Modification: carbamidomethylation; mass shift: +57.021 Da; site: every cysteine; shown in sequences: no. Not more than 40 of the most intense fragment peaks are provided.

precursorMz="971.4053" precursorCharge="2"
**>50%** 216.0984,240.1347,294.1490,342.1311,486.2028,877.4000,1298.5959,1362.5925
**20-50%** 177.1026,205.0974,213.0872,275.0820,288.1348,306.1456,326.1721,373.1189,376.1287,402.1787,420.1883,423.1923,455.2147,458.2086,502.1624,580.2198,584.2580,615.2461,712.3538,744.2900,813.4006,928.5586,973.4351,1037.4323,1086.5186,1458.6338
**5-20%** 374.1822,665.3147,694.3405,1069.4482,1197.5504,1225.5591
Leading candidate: GFTNCPDICPDEIEKM[Oxidation]
How sure: almost certain
Not ruled out: nothing close
Formula: C80H124N20O30S3; Monoisotopic mass: 1940.7954 Da; Protein match: Thioredoxin domain-containing protein (sco-1, Q17557); Organism: Caenorhabditis elegans; Measured neutral mass: 1940.796 Da; Stretches of unproven order: G1-F2, P6-I8, P10-D11, E12-I13, K15-M16
Fragment ions: a2 = 177.1026 | b2 = 205.0974 | b3-18 = 288.1348 | y2 = 294.1490 | b3 = 306.1456 | PDI internal = 326.1721 | PDE internal = 342.1311 | CPD internal = 373.1189 | TNC internal = 376.1287 | b4-18 = 402.1787 | b4 = 420.1883 | y3 = 423.1923 | PDEI internal = 455.2147 | CPDI internal = 486.2028 | CPDE internal = 502.1624 | b5 = 580.2198 | PDEIE internal = 584.2580 | y5 = 665.3147 | PDEIEK internal = 712.3538 | y7-64 = 813.4006 | y7 = 877.4000 | y8-64 = 973.4351 | y8 = 1037.4323 | y9-64 = 1086.5186 | y11-64 = 1298.5959 | y11 = 1362.5925 | y12-64 = 1458.6338

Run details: The sample material stems from Caenorhabditis elegans. Sample conditions: strain: syp-4::ha(ie29); gfp::cosa-1(meIs8); genotype: HA-tagged SYP-4, GFP-tagged COSA-1; material: meiotic nuclei from germline; time: young adult (48 hours after L1); medium: peptone-enriched nematode growth medium with E. coli OP50; treatment: bait: anti-HA antibody (SYP-4::HA); extract: anti-HA immunoprecipitation, in-gel digestion. Peptides were produced with chymotrypsin as the protease.